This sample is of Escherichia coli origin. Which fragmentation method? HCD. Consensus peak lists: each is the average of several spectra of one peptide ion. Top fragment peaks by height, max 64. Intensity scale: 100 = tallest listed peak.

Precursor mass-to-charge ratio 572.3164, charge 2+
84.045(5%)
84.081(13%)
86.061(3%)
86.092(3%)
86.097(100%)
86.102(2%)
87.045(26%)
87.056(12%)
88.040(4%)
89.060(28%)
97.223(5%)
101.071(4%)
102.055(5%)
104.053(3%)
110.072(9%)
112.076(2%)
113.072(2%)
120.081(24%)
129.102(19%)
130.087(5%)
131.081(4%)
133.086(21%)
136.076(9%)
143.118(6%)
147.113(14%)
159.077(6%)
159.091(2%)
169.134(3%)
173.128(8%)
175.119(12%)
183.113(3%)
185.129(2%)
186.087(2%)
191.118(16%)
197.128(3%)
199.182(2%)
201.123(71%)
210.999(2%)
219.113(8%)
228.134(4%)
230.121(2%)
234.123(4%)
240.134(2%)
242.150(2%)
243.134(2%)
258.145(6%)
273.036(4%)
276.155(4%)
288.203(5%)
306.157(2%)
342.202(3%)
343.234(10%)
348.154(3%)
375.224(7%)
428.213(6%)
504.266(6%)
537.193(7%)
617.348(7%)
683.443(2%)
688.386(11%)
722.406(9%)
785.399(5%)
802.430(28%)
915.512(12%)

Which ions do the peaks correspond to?
immonium E-H2O 84.045 | immonium K-NH3 84.081 | immonium L/I 86.097 | immonium N 87.056 | a1 88.040 | immonium E 102.055 | y1-H2O 129.102 | y1-NH3 130.087 | y1 147.113 | internal AL 185.129 | internal NA 186.087 | a2 201.123 | internal IN 228.134 | internal LE 243.134 | y2-H2O 258.145 | y2 276.155 | b3 342.202 | y3 375.224 | internal NALE 428.213 | y4 504.266 | y5 617.348 | y6 688.386 | y7-NH3 785.399 | y7 802.430 | y8 915.512

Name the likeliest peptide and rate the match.
DLINALEVEK, probability 99%

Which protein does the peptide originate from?
Sensor protein EvgS (evgS, P30855), residues 693 to 702.

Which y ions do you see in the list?
y1, y2, y3, y4, y5, y6, y7 and y8.